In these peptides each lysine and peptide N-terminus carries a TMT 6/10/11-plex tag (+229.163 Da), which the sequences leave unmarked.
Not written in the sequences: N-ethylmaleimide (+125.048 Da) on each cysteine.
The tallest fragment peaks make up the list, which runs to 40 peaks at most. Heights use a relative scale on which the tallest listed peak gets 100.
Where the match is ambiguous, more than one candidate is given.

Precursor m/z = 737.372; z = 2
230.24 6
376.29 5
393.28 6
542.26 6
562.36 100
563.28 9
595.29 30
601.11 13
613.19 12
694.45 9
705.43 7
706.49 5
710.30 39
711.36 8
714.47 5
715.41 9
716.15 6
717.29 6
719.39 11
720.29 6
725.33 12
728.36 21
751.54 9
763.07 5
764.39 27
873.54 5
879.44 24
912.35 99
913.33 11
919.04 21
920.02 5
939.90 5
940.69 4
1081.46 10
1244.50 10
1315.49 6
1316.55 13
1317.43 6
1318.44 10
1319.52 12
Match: YSDDSDWK
Confidence: high, 99%
Molecular formula: C60[13C]8H98N12[15N]2O22 | Theoretical neutral mass: 1472.7189 Da | Explained intensity: 63% | Bond coverage: 5 of 7 | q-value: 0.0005 | From protein: Transmembrane protein 176B (Tmem176b, Q9R1Q6) | Position in protein: 176-183 | Species: Mus musculus | Precursor neutral mass: 1472.729 Da | Residues the ladder does not order: S2-D3, S5-D6
Fragment ions: y2+ (562.36) | b6+ (912.35) | b4+ (710.30) | b3+ (595.29) | y4+ (764.39) | y5+ (879.44) | precursor-H2O++ (728.36) | b6+ iso1 (913.33) | y7+ (1081.46) | y2+ iso1 (563.28) | b4+ iso1 (711.36) | b1+ (393.28) | y1+ (376.29)

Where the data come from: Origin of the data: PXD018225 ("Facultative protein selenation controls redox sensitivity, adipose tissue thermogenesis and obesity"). Source organism: Mus musculus. Peptides were generated by digestion with trypsin. Instrument: LTQ Orbitrap Velos, CID. Low-resolution MS/MS; allow 0.5 m/z on fragment masses.